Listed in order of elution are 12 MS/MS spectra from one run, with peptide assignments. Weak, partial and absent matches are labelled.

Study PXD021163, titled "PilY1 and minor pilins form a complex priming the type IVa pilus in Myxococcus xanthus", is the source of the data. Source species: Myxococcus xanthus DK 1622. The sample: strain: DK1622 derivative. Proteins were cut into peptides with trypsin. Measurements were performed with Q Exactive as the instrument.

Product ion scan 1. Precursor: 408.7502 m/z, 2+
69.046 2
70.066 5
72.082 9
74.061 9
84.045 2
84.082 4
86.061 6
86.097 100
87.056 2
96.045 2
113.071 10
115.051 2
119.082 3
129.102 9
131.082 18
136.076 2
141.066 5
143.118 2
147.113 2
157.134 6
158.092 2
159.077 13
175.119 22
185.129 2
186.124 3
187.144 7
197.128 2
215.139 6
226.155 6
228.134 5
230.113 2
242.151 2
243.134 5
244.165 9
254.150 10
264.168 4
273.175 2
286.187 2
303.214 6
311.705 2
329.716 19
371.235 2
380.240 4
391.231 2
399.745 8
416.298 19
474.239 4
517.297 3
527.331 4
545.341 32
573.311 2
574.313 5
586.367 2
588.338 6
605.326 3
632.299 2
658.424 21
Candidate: GTLEIKR - tentative; GTLELKR - tentative
These differ only by I and L, which have the same mass.
Marked peaks for the first candidate:
m/z 175.119: y1
m/z 303.214: y2
m/z 416.298: y3
m/z 545.341: y4
m/z 273.175: y4++
m/z 658.424: y5
m/z 329.716: y5++
m/z 380.240: y6++
m/z 159.077: b2
m/z 158.092: y1-NH3
m/z 286.187: y2-NH3
m/z 527.331: y4-H2O
m/z 264.168: y4-H2O++
m/z 371.235: y6-H2O++
m/z 141.066: b2-H2O
m/z 254.150: b3-H2O
m/z 131.082: a2
m/z 244.165: a3
m/z 399.745: precursor-H2O++
m/z 187.144: int(TL-CO)
m/z 197.128: int(TL-H2O)
m/z 215.139: int(TL)
m/z 243.134: int(LE)
m/z 74.061: imm(T)
m/z 84.045: imm(E-H2O)
m/z 84.082: imm(K-NH3)
m/z 86.097: imm(L/I)

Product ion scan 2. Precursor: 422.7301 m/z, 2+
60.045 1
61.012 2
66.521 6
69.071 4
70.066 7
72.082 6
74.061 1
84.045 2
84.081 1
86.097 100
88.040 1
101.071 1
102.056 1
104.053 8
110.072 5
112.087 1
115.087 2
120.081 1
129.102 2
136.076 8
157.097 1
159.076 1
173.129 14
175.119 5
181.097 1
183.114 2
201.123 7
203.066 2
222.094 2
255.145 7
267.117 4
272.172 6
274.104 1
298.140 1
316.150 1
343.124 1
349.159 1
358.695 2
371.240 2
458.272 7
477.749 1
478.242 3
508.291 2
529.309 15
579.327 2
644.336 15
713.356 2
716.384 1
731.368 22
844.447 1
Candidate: ISDASVPR - good
Calculated monoisotopic mass: 843.4450 Da
Precursor error: +0.7 ppm
Marked peaks:
m/z 175.119: y1
m/z 272.172: y2
m/z 371.240: y3
m/z 458.272: y4
m/z 529.309: y5
m/z 644.336: y6
m/z 731.368: y7
m/z 201.123: b2
m/z 316.150: b3
m/z 255.145: y2-NH3
m/z 713.356: y7-H2O
m/z 183.114: b2-H2O
m/z 298.140: b3-H2O
m/z 173.129: a2
m/z 844.447: precursor
m/z 159.076: int(AS)
m/z 203.066: int(SD)
m/z 274.104: int(SDA)
m/z 60.045: imm(S)
m/z 70.066: imm(P)
m/z 72.082: imm(V)
m/z 86.097: imm(L/I)
m/z 88.040: imm(D)
m/z 112.087: imm(R-NH3)

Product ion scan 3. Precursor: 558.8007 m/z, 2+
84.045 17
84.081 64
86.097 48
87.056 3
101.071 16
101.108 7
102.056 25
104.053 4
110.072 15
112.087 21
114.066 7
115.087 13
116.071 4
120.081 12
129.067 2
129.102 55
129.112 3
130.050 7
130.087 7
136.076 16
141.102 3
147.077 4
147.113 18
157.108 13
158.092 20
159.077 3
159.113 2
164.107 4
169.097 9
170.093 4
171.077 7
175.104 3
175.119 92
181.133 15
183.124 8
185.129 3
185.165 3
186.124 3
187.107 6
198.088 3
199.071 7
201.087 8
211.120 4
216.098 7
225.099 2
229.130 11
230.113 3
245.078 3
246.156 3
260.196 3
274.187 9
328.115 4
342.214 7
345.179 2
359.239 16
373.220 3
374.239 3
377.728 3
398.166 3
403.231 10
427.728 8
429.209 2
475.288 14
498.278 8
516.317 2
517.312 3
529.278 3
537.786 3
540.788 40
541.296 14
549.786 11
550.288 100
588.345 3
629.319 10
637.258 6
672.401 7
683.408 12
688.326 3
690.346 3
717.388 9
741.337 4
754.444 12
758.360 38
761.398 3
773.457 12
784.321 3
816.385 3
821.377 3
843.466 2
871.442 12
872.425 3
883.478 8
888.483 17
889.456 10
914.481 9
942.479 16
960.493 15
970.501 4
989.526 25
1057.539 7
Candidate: RAQAAMELAR - firm
Calculated monoisotopic mass: 1115.5870 Da
Precursor error: -0.1 ppm
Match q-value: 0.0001
Source protein: Methyl accepting chemotaxis protein (mcp, Q1D8X3)
Protein positions: 448-457
Protein's organism: Myxococcus xanthus
Marked peaks:
m/z 175.119: y1
m/z 246.156: y2
m/z 359.239: y3
m/z 761.398: y7
m/z 889.456: y8
m/z 960.493: y9
m/z 498.278: b5
m/z 629.319: b6
m/z 758.360: b7
m/z 871.442: b8
m/z 942.479: b9
m/z 157.108: y1-H2O
m/z 158.092: y1-NH3
m/z 229.130: y2-NH3
m/z 342.214: y3-NH3
m/z 872.425: y8-NH3
m/z 211.120: b2-NH3
m/z 741.337: b7-NH3
m/z 129.112: a1
m/z 914.481: a9
m/z 550.288: precursor-NH3++
m/z 84.045: imm(E-H2O)
m/z 86.097: imm(L/I)
m/z 101.071: imm(Q)
m/z 102.056: imm(E)
m/z 104.053: imm(M)
m/z 112.087: imm(R-NH3)

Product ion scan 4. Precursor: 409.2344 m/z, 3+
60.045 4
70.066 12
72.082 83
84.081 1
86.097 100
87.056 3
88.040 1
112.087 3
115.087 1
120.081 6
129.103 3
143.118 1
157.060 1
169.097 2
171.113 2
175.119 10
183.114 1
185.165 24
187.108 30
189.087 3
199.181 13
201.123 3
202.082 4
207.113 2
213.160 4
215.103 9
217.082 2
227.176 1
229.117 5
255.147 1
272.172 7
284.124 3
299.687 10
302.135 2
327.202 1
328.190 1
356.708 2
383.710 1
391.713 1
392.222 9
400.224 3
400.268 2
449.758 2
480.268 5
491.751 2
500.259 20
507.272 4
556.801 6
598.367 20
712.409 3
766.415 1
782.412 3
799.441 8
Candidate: VLDVSNPTKPR - firm
Calculated monoisotopic mass: 1224.6826 Da
Precursor error: -1.0 ppm
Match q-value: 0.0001
Source protein: Lipoprotein (MXAN_5293, Q1D1M8)
Protein positions: 502-512
Protein's organism: Myxococcus xanthus
Marked peaks:
m/z 175.119: y1
m/z 272.172: y2
m/z 400.268: y3
m/z 598.367: y5
m/z 299.687: y5++
m/z 712.409: y6
m/z 356.708: y6++
m/z 799.441: y7
m/z 400.224: y7++
m/z 449.758: y8++
m/z 507.272: y9++
m/z 213.160: b2
m/z 328.190: b3
m/z 255.147: y2-NH3
m/z 782.412: y7-NH3
m/z 391.713: y7-NH3++
m/z 185.165: a2
m/z 169.097: int(VS-H2O)
m/z 187.108: int(VS)
m/z 201.123: int(LD-CO)
m/z 202.082: int(SN)
m/z 215.103: int(DV)
m/z 229.117: int(LD)
m/z 284.124: int(DVS-H2O)
m/z 302.135: int(DVS)
m/z 327.202: int(PTK)
m/z 60.045: imm(S)
m/z 70.066: imm(P)
m/z 72.082: imm(V)
m/z 84.081: imm(K-NH3)
m/z 86.097: imm(L/I)
m/z 87.056: imm(N)
m/z 88.040: imm(D)
m/z 112.087: imm(R-NH3)

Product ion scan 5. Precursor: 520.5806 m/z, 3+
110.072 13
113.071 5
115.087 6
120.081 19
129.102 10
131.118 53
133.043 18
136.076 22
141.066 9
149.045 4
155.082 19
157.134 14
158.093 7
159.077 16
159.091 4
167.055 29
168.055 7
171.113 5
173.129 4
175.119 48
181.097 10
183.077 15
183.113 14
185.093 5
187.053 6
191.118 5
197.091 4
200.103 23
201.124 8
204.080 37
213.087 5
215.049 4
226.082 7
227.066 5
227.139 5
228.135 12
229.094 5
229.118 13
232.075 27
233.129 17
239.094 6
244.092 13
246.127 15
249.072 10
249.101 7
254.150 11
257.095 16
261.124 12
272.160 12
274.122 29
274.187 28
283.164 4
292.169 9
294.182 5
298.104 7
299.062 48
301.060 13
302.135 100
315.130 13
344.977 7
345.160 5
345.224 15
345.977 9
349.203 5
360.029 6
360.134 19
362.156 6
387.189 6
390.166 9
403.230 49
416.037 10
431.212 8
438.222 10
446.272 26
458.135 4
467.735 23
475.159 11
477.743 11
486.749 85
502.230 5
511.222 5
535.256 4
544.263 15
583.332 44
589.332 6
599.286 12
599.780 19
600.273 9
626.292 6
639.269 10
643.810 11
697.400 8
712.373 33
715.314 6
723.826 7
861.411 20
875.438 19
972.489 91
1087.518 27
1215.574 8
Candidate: IC[Carbamidomethyl]AQDPYEHTGLR - firm
Calculated monoisotopic mass: 1558.7198 Da
Precursor error: +0.1 ppm
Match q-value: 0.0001
Source protein: 3-dehydroquinate synthase (MXAN_3521, Q1D6K8)
Protein positions: 184-196
Protein's organism: Myxococcus xanthus
Marked peaks:
m/z 175.119: y1
m/z 345.224: y3
m/z 446.272: y4
m/z 583.332: y5
m/z 292.169: y5++
m/z 712.373: y6
m/z 875.438: y7
m/z 438.222: y7++
m/z 972.489: y8
m/z 486.749: y8++
m/z 1087.518: y9
m/z 544.263: y9++
m/z 1215.574: y10
m/z 643.810: y11++
m/z 723.826: y12++
m/z 274.122: b2
m/z 345.160: b3
m/z 158.093: y1-NH3
m/z 283.164: y5-H2O++
m/z 477.743: y8-H2O++
m/z 535.256: y9-H2O++
m/z 599.286: y10-H2O++
m/z 599.780: y10-NH3++
m/z 715.314: y12-NH3++
m/z 246.127: a2
m/z 254.150: int(TGL-H2O)
m/z 272.160: int(TGL)
m/z 315.130: int(AQD)
m/z 360.134: int(C[Carbamidomethyl]AQ)
m/z 390.166: int(PYE)
m/z 475.159: int(C[Carbamidomethyl]AQD)
m/z 110.072: imm(H)
m/z 133.043: imm(C(cam))
m/z 136.076: imm(Y)

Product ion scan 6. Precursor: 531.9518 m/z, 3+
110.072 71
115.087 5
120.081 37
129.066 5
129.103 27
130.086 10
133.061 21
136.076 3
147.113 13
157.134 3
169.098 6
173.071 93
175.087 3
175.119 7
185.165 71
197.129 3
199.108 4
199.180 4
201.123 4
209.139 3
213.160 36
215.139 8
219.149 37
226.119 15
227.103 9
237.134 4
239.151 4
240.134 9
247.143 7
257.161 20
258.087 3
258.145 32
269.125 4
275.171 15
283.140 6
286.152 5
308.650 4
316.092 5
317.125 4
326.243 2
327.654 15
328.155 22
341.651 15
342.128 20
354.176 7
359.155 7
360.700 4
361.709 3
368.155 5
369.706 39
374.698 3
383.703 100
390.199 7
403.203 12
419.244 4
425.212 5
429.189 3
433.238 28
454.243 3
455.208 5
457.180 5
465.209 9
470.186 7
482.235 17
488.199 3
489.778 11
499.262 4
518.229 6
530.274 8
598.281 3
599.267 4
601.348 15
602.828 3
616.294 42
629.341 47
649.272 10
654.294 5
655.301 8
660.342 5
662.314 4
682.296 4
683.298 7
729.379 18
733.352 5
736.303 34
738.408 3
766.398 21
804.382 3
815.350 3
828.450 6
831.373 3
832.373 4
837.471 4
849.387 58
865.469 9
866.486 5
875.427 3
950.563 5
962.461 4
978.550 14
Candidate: ERPFVHVLPEDQK - firm
Calculated monoisotopic mass: 1592.8311 Da
Precursor error: +1.6 ppm
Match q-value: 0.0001
Source protein: PAP2 family protein (MXAN_2614, Q1D940)
Protein positions: 170-182
Protein's organism: Myxococcus xanthus
Marked peaks:
m/z 147.113: y1
m/z 275.171: y2
m/z 390.199: y3
m/z 616.294: y5
m/z 308.650: y5++
m/z 729.379: y6
m/z 828.450: y7
m/z 286.152: b2
m/z 530.274: b4
m/z 629.341: b5
m/z 766.398: b6
m/z 383.703: b6++
m/z 865.469: b7
m/z 433.238: b7++
m/z 978.550: b8
m/z 489.778: b8++
m/z 602.828: b10++
m/z 660.342: b11++
m/z 129.103: y1-H2O
m/z 130.086: y1-NH3
m/z 257.161: y2-H2O
m/z 258.145: y2-NH3
m/z 598.281: y5-H2O
m/z 599.267: y5-NH3
m/z 269.125: b2-NH3
m/z 374.698: b6-H2O++
m/z 601.348: a5
m/z 738.408: a6
m/z 837.471: a7
m/z 950.563: a8
m/z 342.128: int(PED)
m/z 470.186: int(PEDQ)
m/z 110.072: imm(H)
m/z 120.081: imm(F)

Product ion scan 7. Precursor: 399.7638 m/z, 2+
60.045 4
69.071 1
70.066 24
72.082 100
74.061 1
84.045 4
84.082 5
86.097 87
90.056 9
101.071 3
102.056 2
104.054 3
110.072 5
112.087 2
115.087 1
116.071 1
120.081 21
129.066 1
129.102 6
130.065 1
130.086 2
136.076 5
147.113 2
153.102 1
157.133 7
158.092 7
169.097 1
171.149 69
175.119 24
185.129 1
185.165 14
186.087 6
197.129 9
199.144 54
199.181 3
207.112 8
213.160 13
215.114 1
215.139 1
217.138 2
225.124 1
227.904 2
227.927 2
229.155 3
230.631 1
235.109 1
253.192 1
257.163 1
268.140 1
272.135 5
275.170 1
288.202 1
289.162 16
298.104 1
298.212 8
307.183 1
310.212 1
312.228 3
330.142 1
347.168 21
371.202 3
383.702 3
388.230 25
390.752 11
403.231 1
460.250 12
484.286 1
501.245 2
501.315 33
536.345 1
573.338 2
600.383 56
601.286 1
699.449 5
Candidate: VVVLVGGR - firm
Calculated monoisotopic mass: 797.5123 Da
Precursor error: +0.9 ppm
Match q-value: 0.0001
Source protein: PilH (pilH, O30385)
Protein positions: 218-225
Protein's organism: Myxococcus xanthus
Marked peaks:
m/z 175.119: y1
m/z 289.162: y3
m/z 388.230: y4
m/z 501.315: y5
m/z 600.383: y6
m/z 699.449: y7
m/z 199.144: b2
m/z 298.212: b3
m/z 158.092: y1-NH3
m/z 215.114: y2-NH3
m/z 272.135: y3-NH3
m/z 371.202: y4-NH3
m/z 484.286: y5-NH3
m/z 171.149: a2
m/z 185.165: int(VL-CO)
m/z 213.160: int(VL)
m/z 312.228: int(VVL)
m/z 72.082: imm(V)
m/z 86.097: imm(L/I)
m/z 112.087: imm(R-NH3)

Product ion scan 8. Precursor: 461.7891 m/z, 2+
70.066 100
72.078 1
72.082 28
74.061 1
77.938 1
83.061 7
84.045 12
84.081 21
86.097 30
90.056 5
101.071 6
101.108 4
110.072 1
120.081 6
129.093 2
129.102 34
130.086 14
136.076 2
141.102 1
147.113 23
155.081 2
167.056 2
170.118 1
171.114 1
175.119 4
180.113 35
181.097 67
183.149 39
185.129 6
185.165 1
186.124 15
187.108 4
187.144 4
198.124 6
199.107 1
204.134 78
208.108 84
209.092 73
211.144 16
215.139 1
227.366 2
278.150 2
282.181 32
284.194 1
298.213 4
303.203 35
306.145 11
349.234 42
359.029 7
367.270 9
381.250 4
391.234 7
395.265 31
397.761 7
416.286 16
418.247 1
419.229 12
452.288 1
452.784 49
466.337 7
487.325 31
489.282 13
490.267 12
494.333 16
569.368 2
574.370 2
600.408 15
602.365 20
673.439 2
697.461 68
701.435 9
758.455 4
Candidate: QPPLALVGK - firm
Calculated monoisotopic mass: 921.5648 Da
Precursor error: -1.2 ppm
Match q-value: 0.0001
Source protein: Probable cytosol aminopeptidase (pepA, Q1D2K4)
Protein positions: 265-273
Protein's organism: Myxococcus xanthus
Marked peaks:
m/z 147.113: y1
m/z 204.134: y2
m/z 303.203: y3
m/z 416.286: y4
m/z 487.325: y5
m/z 600.408: y6
m/z 697.461: y7
m/z 349.234: y7++
m/z 397.761: y8++
m/z 129.102: y1-H2O
m/z 130.086: y1-NH3
m/z 186.124: y2-H2O
m/z 187.108: y2-NH3
m/z 208.108: b2-H2O
m/z 209.092: b2-NH3
m/z 306.145: b3-NH3
m/z 418.247: b4-H2O
m/z 419.229: b4-NH3
m/z 489.282: b5-H2O
m/z 490.267: b5-NH3
m/z 602.365: b6-H2O
m/z 701.435: b7-H2O
m/z 758.455: b8-H2O
m/z 101.071: a1
m/z 198.124: a2
m/z 452.784: precursor-H2O++
m/z 183.149: int(PL-CO)
m/z 185.129: int(LA)
m/z 211.144: int(PL)
m/z 282.181: int(PLA)
m/z 298.213: int(LAL)
m/z 395.265: int(PLAL)
m/z 494.333: int(PLALV)
m/z 70.066: imm(P)
m/z 72.082: imm(V)
m/z 84.045: imm(Q-NH3)
m/z 84.081: imm(K-NH3)
m/z 86.097: imm(L/I)
m/z 101.108: imm(K)

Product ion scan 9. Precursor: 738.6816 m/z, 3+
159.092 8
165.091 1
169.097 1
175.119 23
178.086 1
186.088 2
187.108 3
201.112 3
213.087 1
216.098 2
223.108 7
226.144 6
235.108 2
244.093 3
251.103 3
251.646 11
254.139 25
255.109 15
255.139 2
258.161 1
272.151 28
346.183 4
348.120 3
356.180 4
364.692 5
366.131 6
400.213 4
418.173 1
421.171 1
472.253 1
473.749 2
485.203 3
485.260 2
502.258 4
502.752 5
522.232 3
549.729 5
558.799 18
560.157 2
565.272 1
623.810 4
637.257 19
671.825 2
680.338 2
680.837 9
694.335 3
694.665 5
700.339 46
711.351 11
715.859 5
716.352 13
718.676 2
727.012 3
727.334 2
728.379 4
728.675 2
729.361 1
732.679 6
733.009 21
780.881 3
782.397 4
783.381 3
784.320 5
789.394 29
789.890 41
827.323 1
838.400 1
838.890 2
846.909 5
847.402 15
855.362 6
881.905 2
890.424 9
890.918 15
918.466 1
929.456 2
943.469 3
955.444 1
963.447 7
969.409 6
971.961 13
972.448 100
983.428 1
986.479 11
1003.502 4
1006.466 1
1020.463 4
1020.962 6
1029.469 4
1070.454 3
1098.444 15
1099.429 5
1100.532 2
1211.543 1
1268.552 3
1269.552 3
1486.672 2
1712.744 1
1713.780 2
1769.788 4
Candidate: DRYSDFANEIGFAPERGNR - firm
Calculated monoisotopic mass: 2213.0250 Da
Precursor error: -0.9 ppm
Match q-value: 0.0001
Source protein: Type IV major pilin protein PilA (pilA, Q59589)
Protein positions: 67-85
Protein's organism: Myxococcus xanthus
Marked peaks:
m/z 175.119: y1
m/z 346.183: y3
m/z 251.646: y4++
m/z 728.379: y6
m/z 364.692: y6++
m/z 400.213: y7++
m/z 473.749: y8++
m/z 1003.502: y9
m/z 502.258: y9++
m/z 558.799: y10++
m/z 680.338: y12++
m/z 715.859: y13++
m/z 789.394: y14++
m/z 846.909: y15++
m/z 890.424: y16++
m/z 971.961: y17++
m/z 700.339: y18+++
m/z 522.232: b4
m/z 637.257: b5
m/z 784.320: b6
m/z 855.362: b7
m/z 969.409: b8
m/z 485.203: b8++
m/z 1098.444: b9
m/z 549.729: b9++
m/z 1211.543: b10
m/z 1268.552: b11
m/z 1486.672: b13
m/z 1712.744: b15
m/z 963.447: b17++
m/z 1020.463: b18++
m/z 485.260: y4-NH3
m/z 711.351: y6-NH3
m/z 356.180: y6-NH3++
m/z 782.397: y7-NH3
m/z 929.456: y8-NH3
m/z 986.479: y9-NH3
m/z 671.825: y12-NH3++
m/z 780.881: y14-NH3++
m/z 838.400: y15-NH3++
m/z 881.905: y16-NH3++
m/z 255.109: b2-NH3
m/z 418.173: b3-NH3
m/z 1070.454: a9
m/z 732.679: precursor-H2O+++
m/z 733.009: precursor-NH3+++
m/z 169.097: int(AP)
m/z 186.088: int(AN)
m/z 216.098: int(NE-CO)
m/z 223.108: int(YS-CO)
m/z 244.093: int(NE)
m/z 251.103: int(YS)
m/z 348.120: int(YSD-H2O)
m/z 366.131: int(YSD)
m/z 421.171: int(SDFA)
m/z 789.890: y14++ iso1
m/z 890.918: y16++ iso1
m/z 1020.962: b18++ iso1
m/z 1269.552: b11 iso1

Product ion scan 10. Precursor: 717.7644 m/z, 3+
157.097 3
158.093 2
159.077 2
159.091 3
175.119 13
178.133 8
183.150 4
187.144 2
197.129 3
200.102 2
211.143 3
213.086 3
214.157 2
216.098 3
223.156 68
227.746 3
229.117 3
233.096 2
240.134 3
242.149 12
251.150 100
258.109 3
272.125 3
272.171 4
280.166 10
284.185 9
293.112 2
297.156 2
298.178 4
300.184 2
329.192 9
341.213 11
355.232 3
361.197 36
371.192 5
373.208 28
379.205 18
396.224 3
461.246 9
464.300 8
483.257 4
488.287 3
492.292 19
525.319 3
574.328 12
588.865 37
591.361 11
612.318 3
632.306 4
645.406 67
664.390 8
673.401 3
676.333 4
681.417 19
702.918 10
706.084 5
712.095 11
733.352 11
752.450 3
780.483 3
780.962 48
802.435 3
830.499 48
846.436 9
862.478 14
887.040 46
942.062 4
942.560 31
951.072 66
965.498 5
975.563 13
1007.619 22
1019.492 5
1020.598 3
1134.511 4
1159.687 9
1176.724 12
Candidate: HLQIVGVDIPLSVVPVRPGR - firm
Calculated monoisotopic mass: 2150.2688 Da
Precursor error: +1.2 ppm
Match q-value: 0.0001
Source protein: HPr kinase/phosphorylase (hprK, Q1CY36)
Protein positions: 254-273
Protein's organism: Myxococcus xanthus
Marked peaks:
m/z 175.119: y1
m/z 329.192: y3
m/z 681.417: y6
m/z 341.213: y6++
m/z 780.483: y7
m/z 1176.724: y11
m/z 588.865: y11++
m/z 645.406: y12++
m/z 702.918: y13++
m/z 752.450: y14++
m/z 780.962: y15++
m/z 830.499: y16++
m/z 887.040: y17++
m/z 951.072: y18++
m/z 1007.619: y19++
m/z 251.150: b2
m/z 379.205: b3
m/z 492.292: b4
m/z 591.361: b5
m/z 862.478: b8
m/z 975.563: b9
m/z 488.287: b9++
m/z 158.093: y1-NH3
m/z 664.390: y6-NH3
m/z 1159.687: y11-NH3
m/z 942.062: y18-H2O++
m/z 942.560: y18-NH3++
m/z 361.197: b3-H2O
m/z 574.328: b5-NH3
m/z 223.156: a2
m/z 464.300: a4
m/z 712.095: precursor-NH3+++
m/z 157.097: int(VG)
m/z 183.150: int(IP-CO)
m/z 197.129: int(VP)
m/z 211.143: int(IP)
m/z 214.157: int(LQ-CO)
m/z 229.117: int(DI)
m/z 242.149: int(LQ)
m/z 272.125: int(GVD)
m/z 280.166: int(PLS-H2O)
m/z 298.178: int(PLS)
m/z 355.232: int(LQI)
m/z 371.192: int(VGVD)

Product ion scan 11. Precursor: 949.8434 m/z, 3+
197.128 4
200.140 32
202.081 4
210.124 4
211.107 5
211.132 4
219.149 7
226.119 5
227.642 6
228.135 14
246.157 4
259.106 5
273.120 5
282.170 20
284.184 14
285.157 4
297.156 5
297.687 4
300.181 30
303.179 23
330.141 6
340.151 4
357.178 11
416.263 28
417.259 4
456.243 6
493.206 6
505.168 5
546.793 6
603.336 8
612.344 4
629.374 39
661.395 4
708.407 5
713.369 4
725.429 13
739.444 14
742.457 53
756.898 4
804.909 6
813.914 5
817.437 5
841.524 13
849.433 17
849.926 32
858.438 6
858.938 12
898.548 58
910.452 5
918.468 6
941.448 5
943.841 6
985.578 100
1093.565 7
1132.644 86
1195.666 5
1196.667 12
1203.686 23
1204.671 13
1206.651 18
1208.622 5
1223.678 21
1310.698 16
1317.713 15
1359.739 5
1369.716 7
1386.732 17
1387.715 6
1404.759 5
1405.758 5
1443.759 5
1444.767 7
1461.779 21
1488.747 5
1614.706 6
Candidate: QVEVIRGPGSSLYGSNAFSGVINVIQR - firm
Calculated monoisotopic mass: 2846.5039 Da
Precursor error: +1.6 ppm
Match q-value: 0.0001
Source protein: TonB dependent receptor (MXAN_4559, Q1D3P6)
Protein positions: 382-408
Protein's organism: Myxococcus xanthus
Marked peaks:
m/z 303.179: y2
m/z 416.263: y3
m/z 629.374: y5
m/z 742.457: y6
m/z 841.524: y7
m/z 898.548: y8
m/z 985.578: y9
m/z 1132.644: y10
m/z 1203.686: y11
m/z 1317.713: y12
m/z 1404.759: y13
m/z 1461.779: y14
m/z 1310.698: y25++
m/z 228.135: b2
m/z 357.178: b3
m/z 456.243: b4
m/z 725.429: b6
m/z 1223.678: b12
m/z 612.344: b12++
m/z 1386.732: b13
m/z 1443.759: b14
m/z 858.438: b17++
m/z 1444.767: y14-NH3
m/z 210.124: b2-H2O
m/z 211.107: b2-NH3
m/z 340.151: b3-NH3
m/z 708.407: b6-NH3
m/z 1093.565: b11-NH3
m/z 546.793: b11-H2O++
m/z 1206.651: b12-NH3
m/z 603.336: b12-H2O++
m/z 1369.716: b13-NH3
m/z 756.898: b15-H2O++
m/z 813.914: b16-H2O++
m/z 849.433: b17-H2O++
m/z 849.926: b17-NH3++
m/z 200.140: a2
m/z 943.841: precursor-H2O+++
m/z 202.081: int(SN)
m/z 259.106: int(GSN)
m/z 273.120: int(SNA)
m/z 330.141: int(GSNA)
m/z 1405.758: y13 iso1

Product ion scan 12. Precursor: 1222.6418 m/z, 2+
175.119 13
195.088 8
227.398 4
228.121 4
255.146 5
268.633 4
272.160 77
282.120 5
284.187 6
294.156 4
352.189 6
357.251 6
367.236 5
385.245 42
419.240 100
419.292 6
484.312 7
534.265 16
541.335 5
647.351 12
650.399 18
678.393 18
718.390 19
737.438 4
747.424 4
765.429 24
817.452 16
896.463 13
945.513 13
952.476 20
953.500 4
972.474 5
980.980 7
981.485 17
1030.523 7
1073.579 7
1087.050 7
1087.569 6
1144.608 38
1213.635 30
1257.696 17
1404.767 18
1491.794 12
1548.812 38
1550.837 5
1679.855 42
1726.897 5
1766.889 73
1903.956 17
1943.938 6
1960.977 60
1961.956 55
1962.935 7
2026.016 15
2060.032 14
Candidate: SAILVGHSMGSFIAQQVALDFPR - firm
Calculated monoisotopic mass: 2443.2682 Da
Precursor error: +0.3 ppm
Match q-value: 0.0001
Source protein: Hydrolase, alpha/beta fold family (MXAN_0201, Q1DFU0)
Protein positions: 138-160
Protein's organism: Myxococcus xanthus
Marked peaks:
m/z 175.119: y1
m/z 419.240: y3
m/z 534.265: y4
m/z 647.351: y5
m/z 718.390: y6
m/z 817.452: y7
m/z 945.513: y8
m/z 1073.579: y9
m/z 1144.608: y10
m/z 1257.696: y11
m/z 1404.767: y12
m/z 1491.794: y13
m/z 1548.812: y14
m/z 1679.855: y15
m/z 1766.889: y16
m/z 1903.956: y17
m/z 952.476: y17++
m/z 1960.977: y18
m/z 980.980: y18++
m/z 2060.032: y19
m/z 1030.523: y19++
m/z 272.160: b3
m/z 385.245: b4
m/z 484.312: b5
m/z 541.335: b6
m/z 678.393: b7
m/z 765.429: b8
m/z 896.463: b9
m/z 953.500: b10
m/z 1726.897: b17
m/z 2026.016: b20
m/z 1087.050: b21++
m/z 255.146: y2-NH3
m/z 1943.938: y18-NH3
m/z 972.474: y18-NH3++
m/z 367.236: b4-H2O
m/z 747.424: b8-H2O
m/z 357.251: a4
m/z 650.399: a7
m/z 1213.635: precursor-H2O++
m/z 195.088: int(GH)
m/z 282.120: int(GHS)
m/z 294.156: int(VGH)